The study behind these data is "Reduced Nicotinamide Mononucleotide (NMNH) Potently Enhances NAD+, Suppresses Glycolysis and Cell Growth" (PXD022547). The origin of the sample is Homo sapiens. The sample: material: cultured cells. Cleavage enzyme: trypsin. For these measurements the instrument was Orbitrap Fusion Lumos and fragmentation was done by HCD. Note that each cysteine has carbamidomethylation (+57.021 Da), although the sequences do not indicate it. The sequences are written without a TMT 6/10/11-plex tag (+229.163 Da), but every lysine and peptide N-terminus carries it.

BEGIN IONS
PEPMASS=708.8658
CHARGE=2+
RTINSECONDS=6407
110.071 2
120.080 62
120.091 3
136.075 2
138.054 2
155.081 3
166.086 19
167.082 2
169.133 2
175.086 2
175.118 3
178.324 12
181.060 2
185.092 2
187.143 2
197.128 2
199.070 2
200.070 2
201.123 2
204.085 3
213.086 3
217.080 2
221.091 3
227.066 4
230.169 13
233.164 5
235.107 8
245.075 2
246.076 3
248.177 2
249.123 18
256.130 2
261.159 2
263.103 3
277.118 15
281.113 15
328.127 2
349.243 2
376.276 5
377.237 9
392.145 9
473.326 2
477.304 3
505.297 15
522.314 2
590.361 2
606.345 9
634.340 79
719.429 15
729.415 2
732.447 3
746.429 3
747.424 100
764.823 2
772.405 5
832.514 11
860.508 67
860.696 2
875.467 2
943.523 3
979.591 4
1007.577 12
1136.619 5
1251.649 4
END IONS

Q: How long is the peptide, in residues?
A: Peptide length = 9 residues.

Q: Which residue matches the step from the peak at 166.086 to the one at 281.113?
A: The separation is 115.027, consistent with aspartate (D) at residue mass 115.027.

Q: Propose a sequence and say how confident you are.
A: FQELIFEDF
How sure: 99%
Also possible: none

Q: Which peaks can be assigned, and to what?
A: imm F 120.080, y1 166.086, internal ED-CO 217.080, internal ED-H2O 227.066, cleaved tag 230.169, internal IF-CO 233.164, internal ED 245.075, internal FE-CO 249.123, internal IF 261.159, y2-H2O 263.103, internal FE 277.118, y2 281.113, a1 349.243, b1 377.237, y3-H2O 392.145, a2 477.304, b2 505.297, a3 606.345, b3 634.340, a4 719.429, b4-H2O 729.415, b4 747.424, a5 832.514, b5 860.508, b6 1007.577, b7 1136.619, b8 1251.649